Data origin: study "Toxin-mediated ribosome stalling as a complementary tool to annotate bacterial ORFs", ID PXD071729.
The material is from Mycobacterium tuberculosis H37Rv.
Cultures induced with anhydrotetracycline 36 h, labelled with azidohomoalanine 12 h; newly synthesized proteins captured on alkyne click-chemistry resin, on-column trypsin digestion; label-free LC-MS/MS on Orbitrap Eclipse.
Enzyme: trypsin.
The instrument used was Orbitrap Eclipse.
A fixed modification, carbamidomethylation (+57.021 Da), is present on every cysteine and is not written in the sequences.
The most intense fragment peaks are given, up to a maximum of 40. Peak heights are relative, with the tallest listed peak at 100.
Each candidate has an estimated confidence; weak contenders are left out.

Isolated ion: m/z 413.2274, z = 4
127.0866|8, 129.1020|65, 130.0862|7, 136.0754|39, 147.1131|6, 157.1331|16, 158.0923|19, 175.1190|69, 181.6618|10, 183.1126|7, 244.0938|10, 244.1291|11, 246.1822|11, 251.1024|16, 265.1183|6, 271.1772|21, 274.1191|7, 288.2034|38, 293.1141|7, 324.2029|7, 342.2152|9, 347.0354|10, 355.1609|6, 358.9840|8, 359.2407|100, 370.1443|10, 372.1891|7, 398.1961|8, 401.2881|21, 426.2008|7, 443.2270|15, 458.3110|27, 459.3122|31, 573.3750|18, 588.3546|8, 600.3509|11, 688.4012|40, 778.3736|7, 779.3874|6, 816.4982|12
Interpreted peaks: 136.0754 immonium Y, 158.0923 y1-NH3, 175.1190 y1, 244.0938 int(DQ), 244.1291 b2, 271.1772 y2-NH3, 288.2034 y2, 355.1609 b3-NH3, 372.1891 b3, 401.2881 y3, 426.2008 b4-NH3, 443.2270 b4, 573.3750 y5, 688.4012 y6, 816.4982 y7
Matches: {"KDQAIDYKDTALLR": "99%"}
Mass error: +1.2 ppm
Backbone bonds with an ion: 9 of 13
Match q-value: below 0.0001
Source protein: Small ribosomal subunit protein bS18A (rpsR1, P9WH49)
Protein's organism: Mycobacterium tuberculosis